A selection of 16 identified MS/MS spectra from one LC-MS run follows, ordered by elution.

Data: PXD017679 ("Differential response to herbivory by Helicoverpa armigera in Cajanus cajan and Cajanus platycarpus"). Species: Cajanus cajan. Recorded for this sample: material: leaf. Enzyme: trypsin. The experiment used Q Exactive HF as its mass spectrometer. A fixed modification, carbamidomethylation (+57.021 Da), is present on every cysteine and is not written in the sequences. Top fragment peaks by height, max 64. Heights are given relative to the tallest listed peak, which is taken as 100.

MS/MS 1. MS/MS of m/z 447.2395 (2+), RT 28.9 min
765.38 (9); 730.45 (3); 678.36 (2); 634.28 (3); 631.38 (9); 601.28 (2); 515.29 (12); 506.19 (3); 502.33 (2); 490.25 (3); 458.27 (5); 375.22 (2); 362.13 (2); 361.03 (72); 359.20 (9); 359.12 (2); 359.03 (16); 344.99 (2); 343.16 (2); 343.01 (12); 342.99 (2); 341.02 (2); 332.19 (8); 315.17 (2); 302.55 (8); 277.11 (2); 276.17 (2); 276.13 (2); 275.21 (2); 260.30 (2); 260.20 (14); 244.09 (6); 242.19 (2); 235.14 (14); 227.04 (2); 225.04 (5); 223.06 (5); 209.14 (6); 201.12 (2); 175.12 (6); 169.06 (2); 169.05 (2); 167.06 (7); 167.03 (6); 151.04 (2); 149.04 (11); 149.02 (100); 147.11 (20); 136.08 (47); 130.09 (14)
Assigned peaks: 130.09: y1-NH3; 147.11: y1; 242.19: y2-H2O; 260.20: y2; 276.17: b2; 375.22: y3; 490.25: y4; 601.28: y5-NH3; 634.28: b5; 765.38: y6
Suggested sequence: KFQDDLK - fairly high
Species: Cajanus cajan
Precursor neutral mass: 892.464 Da

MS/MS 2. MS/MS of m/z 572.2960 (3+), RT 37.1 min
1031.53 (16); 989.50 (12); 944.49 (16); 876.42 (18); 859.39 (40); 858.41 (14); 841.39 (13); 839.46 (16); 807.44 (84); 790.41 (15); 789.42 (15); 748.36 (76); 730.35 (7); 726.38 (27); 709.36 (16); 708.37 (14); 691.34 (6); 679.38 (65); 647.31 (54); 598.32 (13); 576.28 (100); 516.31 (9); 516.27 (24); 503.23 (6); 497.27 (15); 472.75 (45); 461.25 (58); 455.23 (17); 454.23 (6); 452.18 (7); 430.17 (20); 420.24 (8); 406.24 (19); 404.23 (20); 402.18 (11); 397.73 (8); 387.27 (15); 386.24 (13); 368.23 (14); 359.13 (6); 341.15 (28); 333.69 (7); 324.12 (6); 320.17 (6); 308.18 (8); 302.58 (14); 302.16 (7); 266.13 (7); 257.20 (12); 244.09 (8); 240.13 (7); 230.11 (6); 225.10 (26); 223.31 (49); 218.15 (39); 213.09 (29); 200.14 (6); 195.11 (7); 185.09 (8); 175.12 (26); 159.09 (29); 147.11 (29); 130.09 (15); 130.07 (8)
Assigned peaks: 130.09: y1-NH3; 147.11: y1; 159.09: immonium W; 185.09: int(PD-CO); 200.14: y2-H2O; 213.09: int(PD); 218.15: y2; 230.11: int(QT); 244.09: int(DQ); 257.20: b2; 341.15: int(PDQ); 359.13: int(DGW); 368.23: b3-H2O; 386.24: b3; 404.23: y3; 420.24: b7++; 430.17: int(ADGW); 454.23: int(PDQL); 461.25: y4; 576.28: y5; 598.32: b5; 647.31: y6; 708.37: b6-H2O; 709.36: b6-NH3; 726.38: b6; 730.35: y7-H2O; 748.36: y7; 839.46: b7; 858.41: y8-H2O; 859.39: y8-NH3; 876.42: y8; 989.50: y9
Suggested sequence: KKEPDQLQTADGWAK - high
Species: Cajanus cajan
Precursor neutral mass: 1713.866 Da

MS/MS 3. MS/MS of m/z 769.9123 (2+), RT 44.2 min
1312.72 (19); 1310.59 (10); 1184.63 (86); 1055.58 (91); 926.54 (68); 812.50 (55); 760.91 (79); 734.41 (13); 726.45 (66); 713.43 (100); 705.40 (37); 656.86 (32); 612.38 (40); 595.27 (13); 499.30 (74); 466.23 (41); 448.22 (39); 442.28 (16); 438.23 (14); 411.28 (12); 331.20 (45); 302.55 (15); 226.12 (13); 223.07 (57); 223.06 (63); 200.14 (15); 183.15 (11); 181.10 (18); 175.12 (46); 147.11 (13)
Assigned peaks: 175.12: y1; 226.12: int(GPA); 442.28: y4; 466.23: b4-H2O; 499.30: y5; 595.27: b5-H2O; 612.38: y6; 656.86: y12++; 705.40: y13++; 713.43: y7; 760.91: parent-H2O++; 812.50: y8; 926.54: y9; 1055.58: y10; 1184.63: y11; 1312.72: y12
Suggested sequence: EPKEENVTLGPAVR - high
Precursor neutral mass: 1537.810 Da

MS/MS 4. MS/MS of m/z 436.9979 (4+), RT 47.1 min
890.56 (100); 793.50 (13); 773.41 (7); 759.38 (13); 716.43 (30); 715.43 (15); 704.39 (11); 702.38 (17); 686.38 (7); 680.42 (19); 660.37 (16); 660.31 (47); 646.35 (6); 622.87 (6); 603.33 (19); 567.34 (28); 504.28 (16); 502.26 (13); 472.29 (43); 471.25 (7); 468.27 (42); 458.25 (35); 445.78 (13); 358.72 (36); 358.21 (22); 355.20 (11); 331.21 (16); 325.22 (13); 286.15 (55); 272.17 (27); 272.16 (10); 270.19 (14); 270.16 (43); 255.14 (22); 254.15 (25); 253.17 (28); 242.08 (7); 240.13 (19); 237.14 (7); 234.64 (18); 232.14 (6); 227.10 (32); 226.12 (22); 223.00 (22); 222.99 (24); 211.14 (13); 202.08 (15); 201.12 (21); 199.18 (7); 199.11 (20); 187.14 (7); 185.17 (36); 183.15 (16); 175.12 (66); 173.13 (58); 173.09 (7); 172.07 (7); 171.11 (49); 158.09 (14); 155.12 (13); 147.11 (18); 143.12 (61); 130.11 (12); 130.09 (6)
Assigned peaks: 158.09: y1-NH3; 173.13: a2; 175.12: y1; 201.12: b2; 232.14: y2; 234.64: y4++; 331.21: y3; 355.20: int(PEK); 445.78: y8++; 468.27: y4; 567.34: y5; 622.87: y11++; 680.42: y6; 793.50: y7; 890.56: y8
Suggested sequence: LSNGEPEKPLIVHVGR - high
Precursor neutral mass: 1743.962 Da

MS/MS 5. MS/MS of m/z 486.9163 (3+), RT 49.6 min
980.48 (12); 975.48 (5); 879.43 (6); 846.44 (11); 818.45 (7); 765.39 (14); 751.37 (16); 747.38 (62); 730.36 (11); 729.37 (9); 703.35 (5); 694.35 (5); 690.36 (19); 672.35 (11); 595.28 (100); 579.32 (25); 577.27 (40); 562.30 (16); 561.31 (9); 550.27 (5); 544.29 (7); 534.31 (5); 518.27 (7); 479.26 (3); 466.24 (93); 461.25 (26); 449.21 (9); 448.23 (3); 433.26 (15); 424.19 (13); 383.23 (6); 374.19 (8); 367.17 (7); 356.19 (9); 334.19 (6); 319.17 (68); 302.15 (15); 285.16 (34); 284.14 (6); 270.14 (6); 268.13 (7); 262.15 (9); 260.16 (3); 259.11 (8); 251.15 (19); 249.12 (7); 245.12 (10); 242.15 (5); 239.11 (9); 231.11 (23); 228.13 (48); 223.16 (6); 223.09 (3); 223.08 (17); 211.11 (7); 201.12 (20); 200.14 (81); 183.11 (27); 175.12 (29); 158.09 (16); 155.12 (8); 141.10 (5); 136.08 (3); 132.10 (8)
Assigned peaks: 158.09: y1-NH3; 175.12: y1; 201.12: a2; 211.11: b2-H2O; 223.16: int(LH-CO); 239.11: int(HT); 245.12: y2-NH3; 251.15: int(LH); 262.15: y2; 285.16: int(QGV); 302.15: y3-NH3; 319.17: y3; 367.17: int(HTQ); 374.19: b7-H2O++; 424.19: int(HTQG); 448.23: y4-H2O; 449.21: y4-NH3; 461.25: b4-H2O; 466.24: y4; 479.26: b4; 550.27: y10-H2O++; 562.30: b5-H2O; 577.27: y5-H2O; 595.28: y5; 690.36: b6-H2O; 694.35: y6; 747.38: b7-H2O; 751.37: y7; 765.39: b7; 846.44: b8-H2O; 879.43: y8; 975.48: b9-H2O; 980.48: y9
Suggested sequence: EVLHTQGVEFGSR - high
Precursor neutral mass: 1457.727 Da

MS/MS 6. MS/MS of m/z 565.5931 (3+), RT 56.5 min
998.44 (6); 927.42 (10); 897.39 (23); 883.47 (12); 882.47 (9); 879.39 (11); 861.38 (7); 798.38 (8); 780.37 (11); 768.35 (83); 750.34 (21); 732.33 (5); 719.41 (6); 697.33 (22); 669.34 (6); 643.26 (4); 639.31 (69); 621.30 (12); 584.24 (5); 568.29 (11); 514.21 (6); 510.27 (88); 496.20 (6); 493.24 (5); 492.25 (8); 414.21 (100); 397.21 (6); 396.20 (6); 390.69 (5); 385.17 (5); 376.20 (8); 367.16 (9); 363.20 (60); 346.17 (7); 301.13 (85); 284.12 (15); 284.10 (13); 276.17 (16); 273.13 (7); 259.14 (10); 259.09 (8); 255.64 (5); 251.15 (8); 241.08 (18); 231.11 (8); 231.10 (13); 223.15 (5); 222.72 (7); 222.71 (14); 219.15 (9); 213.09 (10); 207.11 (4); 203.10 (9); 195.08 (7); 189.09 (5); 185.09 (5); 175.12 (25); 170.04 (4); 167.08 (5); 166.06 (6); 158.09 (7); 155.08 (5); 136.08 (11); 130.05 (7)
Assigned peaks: 136.08: immonium Y; 155.08: int(PG); 158.09: y1-NH3; 175.12: y1; 189.09: int(ST); 203.10: int(ET-CO); 213.09: int(ET-H2O); 223.15: int(HL-CO); 231.10: int(ET); 241.08: int(EE-H2O); 251.15: int(HL); 255.64: y4++; 259.09: int(EE); 259.14: y2-NH3; 273.13: a2; 276.17: y2; 284.12: int(PGE); 301.13: b2; 346.17: y3-NH3; 363.20: y3; 385.17: int(PGET); 390.69: b7-H2O++; 396.20: b3-H2O; 397.21: int(LPGE); 414.21: b3; 492.25: y4-H2O; 493.24: y4-NH3; 510.27: y4; 514.21: int(PGETE); 568.29: b5; 584.24: b10-H2O++; 621.30: y5-H2O; 639.31: y5; 643.26: int(PGETEE); 669.34: a6; 697.33: b6; 750.34: y6-H2O; 768.35: y6; 780.37: b7-H2O; 798.38: b7; 879.39: y7-H2O; 897.39: y7; 927.42: b8; 998.44: y8
Suggested sequence: YHLPGETEEEFSTR - high
Species: Cajanus cajan
Precursor neutral mass: 1693.757 Da

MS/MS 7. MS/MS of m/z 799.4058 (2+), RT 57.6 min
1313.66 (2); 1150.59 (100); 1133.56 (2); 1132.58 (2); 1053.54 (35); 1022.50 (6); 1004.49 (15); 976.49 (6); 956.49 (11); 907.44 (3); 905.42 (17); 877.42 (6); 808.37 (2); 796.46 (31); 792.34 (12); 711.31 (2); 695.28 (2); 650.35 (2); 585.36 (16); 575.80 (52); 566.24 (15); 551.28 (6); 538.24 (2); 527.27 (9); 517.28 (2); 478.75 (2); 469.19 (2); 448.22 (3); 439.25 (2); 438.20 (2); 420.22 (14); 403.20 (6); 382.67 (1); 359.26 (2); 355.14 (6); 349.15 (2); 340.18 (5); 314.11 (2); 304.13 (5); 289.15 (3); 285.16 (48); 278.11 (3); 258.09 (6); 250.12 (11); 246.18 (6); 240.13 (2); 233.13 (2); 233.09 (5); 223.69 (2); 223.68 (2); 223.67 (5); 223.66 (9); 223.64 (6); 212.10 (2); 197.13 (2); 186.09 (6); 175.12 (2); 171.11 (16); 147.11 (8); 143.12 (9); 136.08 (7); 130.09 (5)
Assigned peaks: 130.09: y1-NH3; 136.08: immonium Y; 143.12: a2; 147.11: y1; 171.11: b2; 186.09: int(AN); 212.10: int(PN); 246.18: y2; 250.12: int(NY-CO); 258.09: int(PC); 278.11: int(NY); 285.16: b3; 340.18: int(PEL); 349.15: int(ANY); 355.14: int(PPC); 359.26: y3; 420.22: a4; 438.20: int(PNPE); 439.25: int(PELV); 448.22: b4; 469.19: int(PCPN); 478.75: y8++; 527.27: y9++; 551.28: int(PNPEL); 566.24: int(PPCPN); 575.80: y10++; 585.36: y5; 650.35: int(PNPELV); 695.28: int(PCPNPE); 796.46: y7; 956.49: y8; 1053.54: y9; 1132.58: y10-H2O; 1133.56: y10-NH3; 1150.59: y10; 1313.66: y11
Suggested sequence: VANYPPCPNPELVK - high
Species: Cajanus cajan
Precursor neutral mass: 1596.797 Da

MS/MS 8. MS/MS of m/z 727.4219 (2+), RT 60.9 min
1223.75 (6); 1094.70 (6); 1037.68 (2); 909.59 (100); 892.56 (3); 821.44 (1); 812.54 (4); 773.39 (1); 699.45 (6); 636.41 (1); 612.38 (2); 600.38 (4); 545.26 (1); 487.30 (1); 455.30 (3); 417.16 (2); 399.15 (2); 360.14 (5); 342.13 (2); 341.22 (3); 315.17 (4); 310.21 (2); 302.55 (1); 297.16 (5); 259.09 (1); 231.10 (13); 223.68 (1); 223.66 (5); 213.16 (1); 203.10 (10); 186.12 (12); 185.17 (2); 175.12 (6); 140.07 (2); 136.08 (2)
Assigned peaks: 175.12: y1; 185.17: int(LV-CO); 186.12: int(GK); 203.10: a2; 213.16: int(LV); 231.10: b2; 259.09: int(EE); 297.16: int(EGK-H2O); 310.21: int(PLV); 315.17: int(EGK); 342.13: b3-H2O; 360.14: b3; 399.15: b4-H2O; 417.16: b4; 455.30: y8++; 487.30: y4; 545.26: b5; 600.38: y5; 612.38: y11++; 636.41: int(PLVLNV); 699.45: y6; 812.54: y7; 892.56: y8-NH3; 909.59: y8; 1037.68: y9; 1094.70: y10; 1223.75: y11
Suggested sequence: TEEGKPLVLNVVR - high
Species: Cajanus cajan
Precursor neutral mass: 1452.829 Da

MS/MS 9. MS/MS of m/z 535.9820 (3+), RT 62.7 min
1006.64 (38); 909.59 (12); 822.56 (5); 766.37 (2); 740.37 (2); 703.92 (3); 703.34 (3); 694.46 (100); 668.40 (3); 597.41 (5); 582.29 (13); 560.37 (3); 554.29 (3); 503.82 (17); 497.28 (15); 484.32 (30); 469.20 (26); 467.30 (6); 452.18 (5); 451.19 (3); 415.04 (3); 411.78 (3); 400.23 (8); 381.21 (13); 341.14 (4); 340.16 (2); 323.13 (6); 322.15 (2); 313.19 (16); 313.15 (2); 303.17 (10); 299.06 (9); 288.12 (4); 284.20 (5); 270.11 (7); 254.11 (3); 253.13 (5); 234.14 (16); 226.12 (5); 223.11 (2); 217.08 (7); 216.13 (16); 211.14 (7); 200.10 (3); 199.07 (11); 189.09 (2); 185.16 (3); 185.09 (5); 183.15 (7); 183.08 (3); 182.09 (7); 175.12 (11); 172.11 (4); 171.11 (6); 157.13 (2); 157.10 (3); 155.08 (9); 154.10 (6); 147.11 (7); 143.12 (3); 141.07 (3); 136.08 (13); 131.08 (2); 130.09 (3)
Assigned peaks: 157.10: int(PS-CO); 172.11: a2; 175.12: y1; 182.09: b2-H2O; 183.08: b2-NH3; 183.15: int(IP-CO); 185.09: int(PS); 189.09: int(SE-CO); 199.07: int(SE-H2O); 200.10: b2; 211.14: int(IP); 216.13: int(SK); 217.08: int(SE); 253.13: b3-H2O; 254.11: b3-NH3; 270.11: int(ASE-H2O); 288.12: int(ASE); 313.19: int(PSK); 340.16: b4-H2O; 341.14: b4-NH3; 411.78: y7++; 467.30: y4-NH3; 469.20: b5-H2O; 484.32: y4; 503.82: y9++; 560.37: y10++; 582.29: b6-H2O; 597.41: y5; 668.40: y12++; 694.46: y6; 703.92: y13++; 766.37: b8-H2O; 822.56: y7; 909.59: y8; 1006.64: y9
Suggested sequence: QAASEIPSKPLPLVR - high
Species: Cajanus cajan
Precursor neutral mass: 1604.924 Da
Probable co-eluting peptide: VALVYGQMNEPPGAR/3 at m/z 534.61, with 171.11: b2; 284.20: b3; 400.23: y4; 497.28: y5; 740.37: y7

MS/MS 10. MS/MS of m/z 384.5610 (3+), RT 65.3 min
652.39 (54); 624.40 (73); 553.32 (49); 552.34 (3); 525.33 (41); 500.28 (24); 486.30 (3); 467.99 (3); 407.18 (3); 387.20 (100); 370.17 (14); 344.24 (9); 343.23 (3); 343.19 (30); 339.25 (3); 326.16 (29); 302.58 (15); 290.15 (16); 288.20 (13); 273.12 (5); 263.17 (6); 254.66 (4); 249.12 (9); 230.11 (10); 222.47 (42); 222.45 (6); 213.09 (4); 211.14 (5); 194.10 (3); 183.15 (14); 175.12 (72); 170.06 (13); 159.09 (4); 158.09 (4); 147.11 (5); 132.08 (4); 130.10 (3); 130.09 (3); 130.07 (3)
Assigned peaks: 158.09: y1-NH3; 159.09: immonium W; 175.12: y1; 183.15: int(PI-CO); 194.10: y3++; 211.14: int(PI); 213.09: int(PD); 273.12: y2-NH3; 290.15: y2; 326.16: b2-NH3; 343.19: b2; 370.17: y3-NH3; 387.20: y3; 500.28: y4; 525.33: a4; 553.32: b4; 624.40: a5; 652.39: b5
Suggested sequence: WRPIVLPDR - high
Precursor neutral mass: 1150.661 Da

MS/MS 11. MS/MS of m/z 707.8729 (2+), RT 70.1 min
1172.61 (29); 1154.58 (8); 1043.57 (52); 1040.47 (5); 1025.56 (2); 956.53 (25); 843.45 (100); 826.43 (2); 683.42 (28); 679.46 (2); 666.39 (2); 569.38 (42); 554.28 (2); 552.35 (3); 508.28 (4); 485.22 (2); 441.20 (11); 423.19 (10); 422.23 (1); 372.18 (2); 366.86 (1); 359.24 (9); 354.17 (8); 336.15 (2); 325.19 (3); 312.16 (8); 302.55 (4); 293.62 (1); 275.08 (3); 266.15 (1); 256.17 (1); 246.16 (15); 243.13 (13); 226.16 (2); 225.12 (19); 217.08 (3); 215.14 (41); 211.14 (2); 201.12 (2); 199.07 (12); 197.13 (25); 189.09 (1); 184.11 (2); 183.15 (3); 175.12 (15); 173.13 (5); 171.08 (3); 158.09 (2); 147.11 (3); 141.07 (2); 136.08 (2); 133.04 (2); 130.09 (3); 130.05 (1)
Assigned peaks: 133.04: immonium C(cam); 158.09: y1-NH3; 173.13: int(SI-CO); 175.12: y1; 183.15: int(PI-CO); 189.09: int(ES-CO); 199.07: int(ES-H2O); 201.12: int(SI); 211.14: int(PI); 215.14: a2; 217.08: int(ES); 225.12: b2-H2O; 243.13: b2; 246.16: y2; 275.08: int(CN); 325.19: int(NPI); 354.17: b3-H2O; 359.24: y3; 372.18: b3; 422.23: y7++; 441.20: b4-H2O; 485.22: int(ICNP); 552.35: y5-NH3; 554.28: b5-H2O; 569.38: y5; 666.39: y6-NH3; 683.42: y6; 826.43: y7-NH3; 843.45: y7; 956.53: y8; 1025.56: y9-H2O; 1043.57: y9; 1172.61: y10
Suggested sequence: ELESICNPIIAR - high
Species: Cajanus cajan
Precursor neutral mass: 1413.731 Da

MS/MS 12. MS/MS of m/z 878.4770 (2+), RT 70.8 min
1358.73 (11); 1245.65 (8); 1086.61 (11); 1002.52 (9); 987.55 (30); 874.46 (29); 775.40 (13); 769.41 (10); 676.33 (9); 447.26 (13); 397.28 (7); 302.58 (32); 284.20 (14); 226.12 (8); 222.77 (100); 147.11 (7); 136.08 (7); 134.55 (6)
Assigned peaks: 147.11: y1; 226.12: b2-H2O; 447.26: y5; 676.33: y7; 769.41: b7; 775.40: y8; 874.46: y9; 987.55: y10; 1086.61: y11
Suggested sequence: KDSPLEVIVVNDSGGVK - fairly high
Species: Cajanus cajan
Precursor neutral mass: 1754.939 Da

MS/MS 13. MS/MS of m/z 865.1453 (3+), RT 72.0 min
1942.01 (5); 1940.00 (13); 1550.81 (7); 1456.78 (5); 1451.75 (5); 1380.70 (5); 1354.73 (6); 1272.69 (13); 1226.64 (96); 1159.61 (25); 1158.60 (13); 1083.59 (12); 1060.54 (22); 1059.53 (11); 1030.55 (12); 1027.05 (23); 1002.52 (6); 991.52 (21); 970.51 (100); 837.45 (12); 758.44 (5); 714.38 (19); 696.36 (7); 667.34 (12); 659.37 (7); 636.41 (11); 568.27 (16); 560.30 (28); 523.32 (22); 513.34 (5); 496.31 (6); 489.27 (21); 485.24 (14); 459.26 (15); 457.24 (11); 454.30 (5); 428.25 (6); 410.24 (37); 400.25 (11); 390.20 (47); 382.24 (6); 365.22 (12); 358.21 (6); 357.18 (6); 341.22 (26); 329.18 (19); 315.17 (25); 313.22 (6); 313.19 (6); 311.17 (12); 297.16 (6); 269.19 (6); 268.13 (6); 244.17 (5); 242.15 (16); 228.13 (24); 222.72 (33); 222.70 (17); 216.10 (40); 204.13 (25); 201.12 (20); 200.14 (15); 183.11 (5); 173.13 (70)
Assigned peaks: 173.13: a2; 183.11: b2-H2O; 201.12: b2; 204.13: y2; 228.13: int(GGI); 297.16: b4-H2O; 315.17: b4; 341.22: int(GGIL); 357.18: int(PSTA); 358.21: int(QTK); 390.20: y4; 400.25: a5; 410.24: b5-H2O; 428.25: b5; 485.24: int(PSTAQ); 489.27: y5; 523.32: b6-H2O; 560.30: y6; 568.27: int(PQGGEV); 636.41: b7-H2O; 659.37: y7; 758.44: y8; 970.51: y20++; 1027.05: y21++; 1083.59: y22++; 1226.64: y13; 1354.73: y14; 1940.00: y20
Suggested sequence: TVGGILLPSTAQTKPQGGEVVAVGEGK - high
Species: Cajanus cajan
Precursor neutral mass: 2592.414 Da

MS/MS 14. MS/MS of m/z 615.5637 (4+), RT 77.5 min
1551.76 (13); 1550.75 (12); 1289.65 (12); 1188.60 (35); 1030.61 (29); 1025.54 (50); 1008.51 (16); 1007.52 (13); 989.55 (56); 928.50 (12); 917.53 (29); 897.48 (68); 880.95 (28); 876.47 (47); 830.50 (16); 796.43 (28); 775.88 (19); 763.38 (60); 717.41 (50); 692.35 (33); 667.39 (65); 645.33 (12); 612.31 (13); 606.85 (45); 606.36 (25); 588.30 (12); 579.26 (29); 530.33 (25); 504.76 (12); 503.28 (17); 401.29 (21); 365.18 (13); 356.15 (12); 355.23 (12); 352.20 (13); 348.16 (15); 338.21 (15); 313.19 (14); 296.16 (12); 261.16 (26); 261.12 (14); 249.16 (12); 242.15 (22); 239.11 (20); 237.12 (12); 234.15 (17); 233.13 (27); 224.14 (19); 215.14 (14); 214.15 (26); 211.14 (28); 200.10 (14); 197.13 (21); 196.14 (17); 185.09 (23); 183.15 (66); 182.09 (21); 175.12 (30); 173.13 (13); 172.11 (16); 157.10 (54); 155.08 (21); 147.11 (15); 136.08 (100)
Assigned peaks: 136.08: immonium Y; 157.10: a2; 175.12: y1; 185.09: b2; 348.16: b3; 352.20: int(LTH); 401.29: y3; 504.76: y8-NH3++; 530.33: y4; 612.31: int(PYLTH); 645.33: y10++; 667.39: y5; 775.88: y12++; 796.43: y6; 880.95: y14++; 897.48: y7; 1007.52: y8-H2O; 1008.51: y8-NH3; 1025.54: y8; 1188.60: y9; 1289.65: y10; 1550.75: y12; 1551.76: y12 iso1
Suggested sequence: SPYLTHPIFNTYQTEHELLR - high
Species: Cajanus cajan
Precursor neutral mass: 2458.226 Da
Probable co-eluting peptide: QALSITLLENK/2 at m/z 615.36, with 147.11: y1; 200.10: b2; 261.16: y2; 313.19: b3; 503.28: y4; 717.41: y6; 830.50: y7; 917.53: y8; 1030.61: y9

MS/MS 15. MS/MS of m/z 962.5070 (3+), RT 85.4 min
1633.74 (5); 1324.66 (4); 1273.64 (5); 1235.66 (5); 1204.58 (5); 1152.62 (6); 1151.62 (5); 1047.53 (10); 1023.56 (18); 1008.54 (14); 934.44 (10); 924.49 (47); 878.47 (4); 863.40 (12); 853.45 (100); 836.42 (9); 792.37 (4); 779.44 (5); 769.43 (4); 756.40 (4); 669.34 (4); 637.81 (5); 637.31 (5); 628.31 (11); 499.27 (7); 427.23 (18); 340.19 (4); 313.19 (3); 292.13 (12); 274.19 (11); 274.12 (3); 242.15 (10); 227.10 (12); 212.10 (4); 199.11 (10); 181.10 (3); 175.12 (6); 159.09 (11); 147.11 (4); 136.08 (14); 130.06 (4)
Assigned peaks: 159.09: immonium W; 175.12: y1; 199.11: int(EP-CO); 212.10: int(PN); 227.10: int(EP); 242.15: b3; 274.19: y2; 313.19: b4; 427.23: y8++; 499.27: b5; 628.31: b6; 669.34: int(PLTIED); 756.40: y7; 836.42: y8-NH3; 853.45: y8; 924.49: y9; 1023.56: y10; 1047.53: b10-NH3; 1151.62: y11; 1152.62: y11 iso1
Suggested sequence: AAVAWEPNKPLTIEDVQVAPPQAGEVR - fairly high
Species: Cajanus cajan
Precursor neutral mass: 2884.499 Da

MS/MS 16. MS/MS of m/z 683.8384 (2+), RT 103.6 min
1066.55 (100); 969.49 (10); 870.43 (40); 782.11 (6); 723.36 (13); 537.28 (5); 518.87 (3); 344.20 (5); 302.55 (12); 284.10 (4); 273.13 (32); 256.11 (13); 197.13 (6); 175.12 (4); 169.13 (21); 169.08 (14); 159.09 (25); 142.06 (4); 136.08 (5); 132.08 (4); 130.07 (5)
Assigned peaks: 159.09: immonium W; 169.13: int(PV-CO); 175.12: y1; 197.13: int(PV); 273.13: a2; 284.10: b2-NH3; 344.20: int(PVF); 537.28: y4; 723.36: y5; 870.43: y6; 969.49: y7; 1066.55: y8
Suggested sequence: NWPVFWQSFR - high
Species: Cajanus cajan
Precursor neutral mass: 1365.662 Da